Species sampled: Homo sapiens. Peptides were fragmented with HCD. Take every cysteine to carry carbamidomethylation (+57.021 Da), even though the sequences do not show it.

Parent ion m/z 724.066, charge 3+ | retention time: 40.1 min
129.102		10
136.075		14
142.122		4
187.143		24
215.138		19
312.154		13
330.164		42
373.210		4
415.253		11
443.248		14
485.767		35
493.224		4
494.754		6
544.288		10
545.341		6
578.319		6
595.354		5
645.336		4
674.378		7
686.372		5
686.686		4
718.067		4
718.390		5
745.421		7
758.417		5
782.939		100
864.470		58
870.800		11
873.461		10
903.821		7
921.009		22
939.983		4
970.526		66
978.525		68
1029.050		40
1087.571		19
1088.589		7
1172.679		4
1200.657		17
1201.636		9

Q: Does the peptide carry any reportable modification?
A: No modification to report.

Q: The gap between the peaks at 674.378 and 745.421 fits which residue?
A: With a residue mass of 71.037, alanine (A) matches the gap of 71.043.

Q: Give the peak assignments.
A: y4+ = 545.34; y5+ = 674.38; y6+ = 745.42; y6++ = 373.21; y9+ = 970.53; y9++ = 485.77; y14++ = 782.94; y15++ = 864.47; y16++ = 921.01; y17++ = 978.53; y18++ = 1029.05; y18+++ = 686.37; b2+ = 215.14; b3+ = 330.16; b4+ = 443.25; b8++ = 494.75; b9+ = 1087.57; b9++ = 544.29; b10+ = 1200.66; b3-H2O+ = 312.15; a2+ = 187.14; a4+ = 415.25; prec-NH3+++ = 718.39; internal TDLY = 493.22; internal PERVI = 595.35; imm. Y = 136.08

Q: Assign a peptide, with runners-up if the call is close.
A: LTDLYPERVIPGAAEKIER (0.99)